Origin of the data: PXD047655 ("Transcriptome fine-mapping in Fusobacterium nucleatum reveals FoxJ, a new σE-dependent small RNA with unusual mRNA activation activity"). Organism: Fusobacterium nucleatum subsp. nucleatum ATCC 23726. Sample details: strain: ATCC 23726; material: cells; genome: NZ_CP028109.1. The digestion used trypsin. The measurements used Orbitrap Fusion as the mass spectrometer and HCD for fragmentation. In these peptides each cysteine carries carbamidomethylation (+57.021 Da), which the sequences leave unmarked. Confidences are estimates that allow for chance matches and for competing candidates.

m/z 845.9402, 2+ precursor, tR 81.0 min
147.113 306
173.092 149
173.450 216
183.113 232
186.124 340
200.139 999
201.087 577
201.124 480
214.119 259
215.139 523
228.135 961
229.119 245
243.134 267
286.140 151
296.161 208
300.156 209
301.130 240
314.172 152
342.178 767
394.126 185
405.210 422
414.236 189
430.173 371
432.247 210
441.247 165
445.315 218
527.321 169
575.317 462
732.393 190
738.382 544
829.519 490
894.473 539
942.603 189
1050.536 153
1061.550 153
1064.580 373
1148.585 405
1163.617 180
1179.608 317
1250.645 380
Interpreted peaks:
* 147.11 = y1+
* 405.21 = y4+
* 575.32 = y6+
* 738.38 = y7+
* 894.47 = y9+
* 1064.58 = y11+
* 1179.61 = y12+
* 1250.65 = y13+
* 228.14 = b2+
* 342.18 = b3+
* 441.25 = b4+
* 200.14 = a2+
* 186.12 = NV-CO internal
* 214.12 = NV internal
* 286.14 = VAN[Deamidated] internal
Proposed peptide: NINVAN[Deamidated]GIGVYGINGSK
Confidence: firm
Calculated monoisotopic mass: 1689.8686 Da
Bonds covered: 10 of 16
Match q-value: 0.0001
Protein match: Autotransporter domain-containing protein (HMPREF0397_1414, D5RDX9)
Residues: 1202-1218
Taxon: Fusobacterium nucleatum
Residues the ladder does not order: N1-I2, G7-I8, G9-V10, G12-I13, N14-S16